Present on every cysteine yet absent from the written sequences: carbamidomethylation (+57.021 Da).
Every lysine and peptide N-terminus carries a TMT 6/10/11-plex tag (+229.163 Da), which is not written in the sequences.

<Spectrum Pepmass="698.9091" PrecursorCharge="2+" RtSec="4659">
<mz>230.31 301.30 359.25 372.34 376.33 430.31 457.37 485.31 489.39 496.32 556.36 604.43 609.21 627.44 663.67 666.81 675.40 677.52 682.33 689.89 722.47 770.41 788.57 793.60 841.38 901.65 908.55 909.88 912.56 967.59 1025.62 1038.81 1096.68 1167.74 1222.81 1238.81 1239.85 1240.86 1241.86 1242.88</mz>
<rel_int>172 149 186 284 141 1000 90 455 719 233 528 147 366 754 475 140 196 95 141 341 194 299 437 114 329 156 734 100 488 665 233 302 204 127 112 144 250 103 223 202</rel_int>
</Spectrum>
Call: AALAAAPGDAAIR (prob. 99%)
Modified residues: only the fixed ones; Chemical formula: C58[13C]4H106N17[15N]O18; Error: -0.0 ppm; Cleavages seen: 8 of 12; From protein: peptidylprolyl isomerase (PAPYR_11920, A0ABQ8U2W1); Protein's organism: Paratrimastix pyriformis; Observed mass: 1395.804 Da; Order not shown by the fragments: A6-D9, A11-I12
Assigned peaks: {"430.31": "y4", "627.44": "b5", "967.59": "b9", "556.36": "b4", "912.56": "y10", "485.31": "b3", "689.89": "p-18^2", "841.38": "y9", "770.41": "y8", "372.34": "b2", "1025.62": "y11", "1096.68": "y12", "359.25": "y3", "301.30": "b1", "682.33": "y7-17", "1222.81": "b12", "457.37": "a3"}

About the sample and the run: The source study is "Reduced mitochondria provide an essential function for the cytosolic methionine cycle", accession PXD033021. Organism: Paratrimastix pyriformis. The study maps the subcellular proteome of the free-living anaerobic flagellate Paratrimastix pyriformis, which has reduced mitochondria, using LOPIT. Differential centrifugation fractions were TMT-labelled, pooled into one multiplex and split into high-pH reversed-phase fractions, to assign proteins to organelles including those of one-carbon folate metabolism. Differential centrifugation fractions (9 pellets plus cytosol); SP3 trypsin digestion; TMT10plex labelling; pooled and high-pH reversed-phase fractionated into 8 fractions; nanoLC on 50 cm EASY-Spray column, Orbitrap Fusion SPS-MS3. Recorded for this sample: material: cells; tmt channels: differential centrifugation subcellular fractions (LOPIT). Digested with trypsin. Instrument: Orbitrap Fusion, CID. Expect fragment mass errors of up to 0.5 m/z.